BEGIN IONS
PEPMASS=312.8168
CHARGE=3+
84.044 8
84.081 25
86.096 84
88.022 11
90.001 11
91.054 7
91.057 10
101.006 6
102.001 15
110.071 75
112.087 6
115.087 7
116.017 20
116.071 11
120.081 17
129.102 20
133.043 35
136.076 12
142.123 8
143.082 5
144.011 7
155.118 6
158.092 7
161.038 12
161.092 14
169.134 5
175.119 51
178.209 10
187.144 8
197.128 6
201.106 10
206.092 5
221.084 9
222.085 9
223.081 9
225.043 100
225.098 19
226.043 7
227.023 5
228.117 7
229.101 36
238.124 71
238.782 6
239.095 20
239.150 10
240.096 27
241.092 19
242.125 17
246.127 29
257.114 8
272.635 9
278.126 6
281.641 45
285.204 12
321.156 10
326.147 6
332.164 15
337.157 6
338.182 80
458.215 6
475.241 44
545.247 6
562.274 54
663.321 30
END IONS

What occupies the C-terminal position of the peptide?
Arginine (R).

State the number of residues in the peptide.
It contains 7 residues.

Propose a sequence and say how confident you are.
C[+57.0215]LTSHYR
Match probability: 99%

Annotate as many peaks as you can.
* 86.096 = immonium L/I
* 338.182 = y2
* 110.071 = immonium H
* 238.124 = y3^2+
* 562.274 = y4
* 175.119 = y1
* 281.641 = y4^2+
* 475.241 = y3
* 133.043 = a1
* 663.321 = y5
* 246.127 = a2
* 225.098 = int SH
* 332.164 = y5^2+
* 136.076 = immonium Y
* 321.156 = y2-NH3
* 272.635 = y4-H2O^2+
* 158.092 = y1-NH3
* 112.087 = immonium R-NH3
* 458.215 = y3-NH3
* 326.147 = int TSH
* 545.247 = y4-NH3

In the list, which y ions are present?
y1, y2, y3, y4 and y5.

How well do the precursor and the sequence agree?
m/z calculated: 312.8167. Resulting error: +0.3 ppm.